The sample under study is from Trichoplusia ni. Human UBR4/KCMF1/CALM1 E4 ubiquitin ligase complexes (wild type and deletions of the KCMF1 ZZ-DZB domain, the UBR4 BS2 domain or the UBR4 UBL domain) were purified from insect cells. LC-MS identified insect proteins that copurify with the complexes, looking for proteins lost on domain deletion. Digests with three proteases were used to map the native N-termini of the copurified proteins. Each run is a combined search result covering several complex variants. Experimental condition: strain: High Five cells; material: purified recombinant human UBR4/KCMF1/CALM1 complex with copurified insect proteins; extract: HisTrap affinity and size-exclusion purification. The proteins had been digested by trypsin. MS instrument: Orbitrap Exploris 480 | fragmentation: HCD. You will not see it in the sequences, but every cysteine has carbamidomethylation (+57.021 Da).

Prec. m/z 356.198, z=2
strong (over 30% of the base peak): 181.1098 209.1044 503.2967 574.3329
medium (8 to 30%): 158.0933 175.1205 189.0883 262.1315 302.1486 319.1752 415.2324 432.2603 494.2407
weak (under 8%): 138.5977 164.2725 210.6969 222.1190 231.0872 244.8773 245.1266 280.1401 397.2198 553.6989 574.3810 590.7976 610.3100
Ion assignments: {"175.1205": "y1 +R", "319.1752": "y3 +GS", "432.2603": "y4 +L", "503.2967": "y5 +A", "574.3329": "y6 +A", "209.1044": "b2 +HA", "280.1401": "b3 +A", "158.0933": "y1-NH3", "245.1266": "y2-NH3", "302.1486": "y3-NH3", "415.2324": "y4-NH3", "262.1315": "b3-H2O", "181.1098": "a2"}
Possible sequences:
#1 HAALGSR - 0.99
Modifications: none
Calculated monoisotopic mass: 710.3824 Da
Matched intensity: 81%
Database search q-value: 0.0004
Source protein: Forkhead box protein K1 (LOC113508737, A0A7E5X527)
Residues: 543-549
Residues the ladder does not order: G5-S6